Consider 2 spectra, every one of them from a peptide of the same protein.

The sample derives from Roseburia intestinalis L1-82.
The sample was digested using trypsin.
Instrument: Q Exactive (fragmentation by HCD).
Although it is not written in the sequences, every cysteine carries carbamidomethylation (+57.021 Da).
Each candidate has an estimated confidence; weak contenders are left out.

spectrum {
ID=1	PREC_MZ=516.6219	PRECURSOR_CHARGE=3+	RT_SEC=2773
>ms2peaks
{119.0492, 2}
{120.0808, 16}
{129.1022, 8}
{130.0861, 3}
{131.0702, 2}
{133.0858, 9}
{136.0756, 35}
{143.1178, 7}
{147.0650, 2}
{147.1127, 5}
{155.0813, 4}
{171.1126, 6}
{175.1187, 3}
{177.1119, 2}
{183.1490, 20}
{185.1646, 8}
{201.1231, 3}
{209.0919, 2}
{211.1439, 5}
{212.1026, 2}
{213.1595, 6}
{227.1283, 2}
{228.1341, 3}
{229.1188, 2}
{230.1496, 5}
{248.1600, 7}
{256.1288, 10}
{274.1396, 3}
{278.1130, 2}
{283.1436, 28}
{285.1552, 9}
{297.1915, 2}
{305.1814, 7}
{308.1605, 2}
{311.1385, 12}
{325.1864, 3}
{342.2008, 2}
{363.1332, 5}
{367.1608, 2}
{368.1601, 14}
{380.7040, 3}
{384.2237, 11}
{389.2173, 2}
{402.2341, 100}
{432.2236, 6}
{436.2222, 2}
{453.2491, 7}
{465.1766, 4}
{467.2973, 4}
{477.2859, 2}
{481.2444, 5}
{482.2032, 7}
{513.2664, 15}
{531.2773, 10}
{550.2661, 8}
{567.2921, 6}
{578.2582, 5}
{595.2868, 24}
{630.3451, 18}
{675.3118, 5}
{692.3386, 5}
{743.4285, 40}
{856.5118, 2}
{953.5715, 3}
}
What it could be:
1) YFGINPIIVEPGTK, 0.99
What each peak is: 147.11 is y1, 248.16 is y2, 305.18 is y3, 402.23 is y4, 531.28 is y5, 630.35 is y6, 743.43 is y7, 856.51 is y8, 953.57 is y9, 477.29 is y9++, 311.14 is b2, 368.16 is b3, 481.24 is b4, 595.29 is b5, 692.34 is b6, 129.10 is y1-H2O, 130.09 is y1-NH3, 230.15 is y2-H2O, 384.22 is y4-H2O, 513.27 is y5-H2O, 578.26 is b5-NH3, 675.31 is b6-NH3, 283.14 is a2, 453.25 is a4, 567.29 is a5, 143.12 is internal GI-CO, 155.08 is internal PG, 171.11 is internal GI, 183.15 is internal PI-CO, 185.16 is internal IV-CO, 201.12 is internal VE-CO, 211.14 is internal PI, 212.10 is internal NP, 213.16 is internal IV, 228.13 is internal IN, 229.12 is internal VE, 256.13 is internal PGT, 285.16 is internal GIN, 325.19 is internal INP, 342.20 is internal IVE, 432.22 is internal FGIN, 120.08 is imm F, 136.08 is imm Y

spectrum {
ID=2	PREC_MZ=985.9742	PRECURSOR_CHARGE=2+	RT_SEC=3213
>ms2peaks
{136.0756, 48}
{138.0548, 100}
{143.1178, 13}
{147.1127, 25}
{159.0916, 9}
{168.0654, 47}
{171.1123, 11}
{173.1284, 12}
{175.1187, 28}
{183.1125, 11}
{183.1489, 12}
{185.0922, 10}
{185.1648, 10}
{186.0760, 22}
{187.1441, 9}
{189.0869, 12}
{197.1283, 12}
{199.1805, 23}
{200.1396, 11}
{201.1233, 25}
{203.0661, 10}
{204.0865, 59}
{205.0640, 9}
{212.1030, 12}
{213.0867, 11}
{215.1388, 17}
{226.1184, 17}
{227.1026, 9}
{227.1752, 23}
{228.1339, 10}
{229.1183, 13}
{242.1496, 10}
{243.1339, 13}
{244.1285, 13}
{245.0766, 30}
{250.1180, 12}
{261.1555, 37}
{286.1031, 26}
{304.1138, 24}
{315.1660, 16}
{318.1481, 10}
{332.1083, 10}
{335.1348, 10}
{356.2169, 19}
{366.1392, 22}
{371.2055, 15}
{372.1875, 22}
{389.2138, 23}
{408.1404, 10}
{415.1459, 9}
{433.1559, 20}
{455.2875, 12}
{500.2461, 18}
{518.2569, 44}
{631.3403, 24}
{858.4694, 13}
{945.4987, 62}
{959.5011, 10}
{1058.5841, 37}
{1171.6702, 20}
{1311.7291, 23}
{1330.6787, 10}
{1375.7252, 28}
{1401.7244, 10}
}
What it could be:
1) TSDEYGM[Oxidation]LLSNLLEQNK, 0.99
What each peak is: 147.11 is y1, 261.16 is y2, 389.21 is y3, 518.26 is y4, 631.34 is y5, 858.47 is y7, 945.50 is y8, 1058.58 is y9, 1171.67 is y10, 1375.73 is y12, 189.09 is b2, 304.11 is b3, 433.16 is b4, 244.13 is y2-NH3, 371.21 is y3-H2O, 372.19 is y3-NH3, 500.25 is y4-H2O, 1311.73 is y12-CH4SO, 286.10 is b3-H2O, 415.15 is b4-H2O, 315.17 is internal LSN, 318.15 is internal GM[Oxidation]L, 332.11 is internal SDE, 356.22 is internal LLE, 408.14 is internal DEY, 136.08 is imm Y

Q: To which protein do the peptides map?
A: Type III pantothenate kinase (coaX, C7G5P8).

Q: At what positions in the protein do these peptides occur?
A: TSDEYGMLLSNLLEQNK (35-51), YFGINPIIVEPGTK (80-93).

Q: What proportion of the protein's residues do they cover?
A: Of the 263 residues in the protein, the peptides cover 31, or 12%.